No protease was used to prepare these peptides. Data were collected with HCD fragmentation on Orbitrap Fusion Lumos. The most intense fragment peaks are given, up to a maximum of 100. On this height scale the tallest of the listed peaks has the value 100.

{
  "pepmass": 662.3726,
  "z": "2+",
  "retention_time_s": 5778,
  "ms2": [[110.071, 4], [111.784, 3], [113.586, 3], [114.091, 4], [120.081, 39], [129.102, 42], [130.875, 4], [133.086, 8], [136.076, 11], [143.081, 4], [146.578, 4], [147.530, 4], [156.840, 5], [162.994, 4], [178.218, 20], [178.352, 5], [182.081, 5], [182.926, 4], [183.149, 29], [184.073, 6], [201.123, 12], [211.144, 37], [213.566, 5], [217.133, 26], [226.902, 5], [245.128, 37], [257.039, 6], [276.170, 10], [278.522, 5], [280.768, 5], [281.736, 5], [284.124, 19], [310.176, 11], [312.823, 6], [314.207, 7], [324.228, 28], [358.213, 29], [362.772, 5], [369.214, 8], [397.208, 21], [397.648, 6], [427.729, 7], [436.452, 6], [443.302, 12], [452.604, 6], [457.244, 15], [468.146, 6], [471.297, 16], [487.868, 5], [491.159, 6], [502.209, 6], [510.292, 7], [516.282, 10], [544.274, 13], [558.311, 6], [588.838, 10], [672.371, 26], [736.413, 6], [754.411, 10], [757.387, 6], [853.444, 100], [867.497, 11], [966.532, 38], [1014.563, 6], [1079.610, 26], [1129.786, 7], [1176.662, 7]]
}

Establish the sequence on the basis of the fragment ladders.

The precursor at m/z 662.3726 with charge 2+ has a neutral mass of 1322.731 Da.

The y-ion series, read from the C-terminus, with a start of 19.018 (water plus a proton):
y1 182.081: +163.063 = Y
y2 310.176: +128.095 = K
y3 457.244: +147.068 = F
y(n) 853.444: +396.200 = a stretch that the mass alone does not identify
y(n) 966.532: +113.088 = L/I
y(n) 1079.610: +113.078 = L/I
y(n) 1176.662: +97.052 = P
The last y ion falls 147.08 short of MH+, which corresponds to F

Start at 1.007 (a proton) and follow the b series from the N-terminus:
b2 245.128: +244.121 = possibly F + P, or L/I + M (order not shown)
b3 358.213: +113.085 = L/I
b4 471.297: +113.084 = L/I
b(n) 754.411: +283.114 = possibly P + W (order not shown)
b(n) 867.497: +113.086 = L/I
b(n) 1014.563: +147.066 = F
Taking water and the last b ion from MH+ leaves 291.16 = possibly K + Y (order not shown)

These steps get as far as FPLL{283.114}LFKY, leaving the gaps open. Each L may be isoleucine.

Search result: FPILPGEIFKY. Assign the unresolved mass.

Gap 283.114 -> PGE (283.117)
Its calculated mass is 1322.727 Da, and the precursor gives 1322.731.

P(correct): 0.99
Fragment matches: {"y1": 182.081, "y2": 310.176, "y3": 457.244, "y7": 853.444, "y8": 966.532, "y9": 1079.610, "y10": 1176.662, "y10++": 588.838, "b2": 245.128, "b3": 358.213, "b4": 471.297, "b7": 754.411, "b8": 867.497, "b9": 1014.563, "a2": 217.133, "a4": 443.302, "int. PI-CO": 183.149, "int. PI": 211.144, "int. FK": 276.170, "int. PGE": 284.124, "int. PIL": 324.228, "int. LPGE": 397.208, "int. PGEIF": 544.274, "int. PGEIFK": 672.371, "immonium F": 120.081, "immonium Y": 136.076}